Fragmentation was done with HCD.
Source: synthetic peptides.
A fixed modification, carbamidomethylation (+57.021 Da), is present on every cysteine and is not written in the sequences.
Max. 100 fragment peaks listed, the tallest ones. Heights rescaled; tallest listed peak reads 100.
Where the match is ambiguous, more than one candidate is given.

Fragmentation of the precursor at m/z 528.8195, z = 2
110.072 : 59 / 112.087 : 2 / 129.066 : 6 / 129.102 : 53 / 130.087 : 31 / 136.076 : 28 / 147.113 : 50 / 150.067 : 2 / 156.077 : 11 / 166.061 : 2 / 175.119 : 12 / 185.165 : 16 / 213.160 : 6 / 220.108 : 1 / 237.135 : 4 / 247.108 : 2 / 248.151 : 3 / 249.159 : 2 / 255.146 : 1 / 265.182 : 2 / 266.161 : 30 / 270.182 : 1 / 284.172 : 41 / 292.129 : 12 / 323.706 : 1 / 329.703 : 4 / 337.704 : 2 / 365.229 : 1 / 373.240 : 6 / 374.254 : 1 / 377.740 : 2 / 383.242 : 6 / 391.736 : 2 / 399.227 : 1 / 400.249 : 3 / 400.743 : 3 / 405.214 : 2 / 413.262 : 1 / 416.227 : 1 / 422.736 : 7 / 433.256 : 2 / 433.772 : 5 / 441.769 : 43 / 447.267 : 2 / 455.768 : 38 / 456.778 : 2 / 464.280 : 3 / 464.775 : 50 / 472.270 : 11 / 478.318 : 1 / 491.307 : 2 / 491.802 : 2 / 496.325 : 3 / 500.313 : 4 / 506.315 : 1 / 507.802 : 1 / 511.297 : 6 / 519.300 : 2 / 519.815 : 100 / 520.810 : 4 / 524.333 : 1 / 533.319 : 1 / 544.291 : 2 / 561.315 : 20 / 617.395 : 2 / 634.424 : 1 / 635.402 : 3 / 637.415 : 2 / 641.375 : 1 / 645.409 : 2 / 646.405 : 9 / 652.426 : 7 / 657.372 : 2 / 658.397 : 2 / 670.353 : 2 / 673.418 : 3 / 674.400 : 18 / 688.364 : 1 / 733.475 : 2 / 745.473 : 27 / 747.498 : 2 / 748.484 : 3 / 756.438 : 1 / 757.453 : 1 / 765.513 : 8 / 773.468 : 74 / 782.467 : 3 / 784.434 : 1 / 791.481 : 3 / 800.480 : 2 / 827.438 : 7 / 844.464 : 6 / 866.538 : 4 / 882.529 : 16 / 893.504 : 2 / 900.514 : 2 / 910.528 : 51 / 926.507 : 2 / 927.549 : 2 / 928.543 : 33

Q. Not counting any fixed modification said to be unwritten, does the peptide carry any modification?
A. No, there is none to report.

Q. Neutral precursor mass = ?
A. Taking the proton mass 1.00728 off the m/z and then multiplying by 2 gives 1055.624 Da.

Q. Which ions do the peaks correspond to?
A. 147.11 -> y1 +K; 284.17 -> y2 +H; 383.24 -> y3 +V; 496.33 -> y4 +I; 652.43 -> y5 +R; 765.51 -> y6 +L; 500.31 -> y8^2 +AY; 129.07 -> b2 +GA; 292.13 -> b3 +Y; 405.21 -> b4 +L; 561.32 -> b5 +R; 674.40 -> b6 +I; 337.70 -> b6^2; 773.47 -> b7 +V; 910.53 -> b8 +H; 455.77 -> b8^2; 129.10 -> y1-H2O; 130.09 -> y1-NH3; 266.16 -> y2-H2O; 365.23 -> y3-H2O; 478.32 -> y4-H2O; 635.40 -> y5-NH3; 748.48 -> y6-NH3; 491.80 -> y8-NH3^2; 544.29 -> b5-NH3; 657.37 -> b6-NH3; 756.44 -> b7-NH3; 893.50 -> b8-NH3; 533.32 -> a5; 646.41 -> a6; 745.47 -> a7; 882.53 -> a8; 519.82 -> parent-H2O^2; 185.17 -> internal IV-CO; 213.16 -> internal IV; 237.14 -> internal VH; 433.26 -> internal YLR; 110.07 -> imm H; 112.09 -> imm R-NH3; 136.08 -> imm Y

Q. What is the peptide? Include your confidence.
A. GAYLRIVHK
How sure: 0.99

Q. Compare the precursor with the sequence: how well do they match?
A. +0.4 ppm, based on a calculated m/z of 528.8193.

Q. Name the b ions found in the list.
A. b2, b3, b4, b5, b6, b7 and b8.